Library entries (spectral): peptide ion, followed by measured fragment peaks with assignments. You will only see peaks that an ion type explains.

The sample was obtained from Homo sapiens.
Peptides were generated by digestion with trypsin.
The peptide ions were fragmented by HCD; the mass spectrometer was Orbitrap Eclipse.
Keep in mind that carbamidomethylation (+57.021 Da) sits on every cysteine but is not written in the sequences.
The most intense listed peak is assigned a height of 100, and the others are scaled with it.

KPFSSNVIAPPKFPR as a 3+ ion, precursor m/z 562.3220
120.081 11 imm. F
175.119 11 y1
226.155 6 b2
272.171 5 y2
322.697 12 y5++
371.223 53 y6++
380.706 4 b7++
406.739 5 y7++
419.238 6 y3
519.621 5 y14+++
644.390 59 y5
661.328 25 b6
730.396 7 y13++
732.397 5 a7
741.439 100 y6
743.364 6 b7-NH3
760.399 70 b7
778.939 6 y14++
812.478 57 y7
873.484 15 b8
925.561 20 y8
944.520 18 b9
1312.730 5 y12
Conf.: 99%

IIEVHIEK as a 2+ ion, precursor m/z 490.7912
129.102 55 y1-H2O
130.086 18 y1-NH3
147.113 25 y1
199.179 90 a2
227.174 18 b2
366.175 36 internal-EVH
479.258 26 internal-IEVH
526.297 19 y4
592.346 15 b5
625.362 27 y5
736.398 14 y6-H2O
754.406 100 y6
867.494 49 y7
Conf.: 99%

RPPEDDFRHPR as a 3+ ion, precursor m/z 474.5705
120.080 10 imm. F
175.119 35 y1
235.118 20 internal-HP
272.172 10 y2
356.702 100 y5++
468.896 10 precursor-NH3+++
584.773 12 y9++
633.295 19 y10++
710.316 51 b6
Conf.: 99%

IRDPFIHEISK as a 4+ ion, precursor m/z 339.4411
120.080 100 imm. F
129.102 22 y1-H2O
130.086 14 y1-NH3
147.113 18 y1
193.114 16 b3++
234.145 19 y2
251.149 10 internal-IH
253.165 12 b2-NH3
267.107 11 internal-HE
272.134 17 internal-RD
307.169 30 y5++
363.709 11 y6++
380.193 13 internal-IHE
385.217 35 b3
476.269 11 y4
482.270 9 b4
613.326 30 y5
Conf.: 99%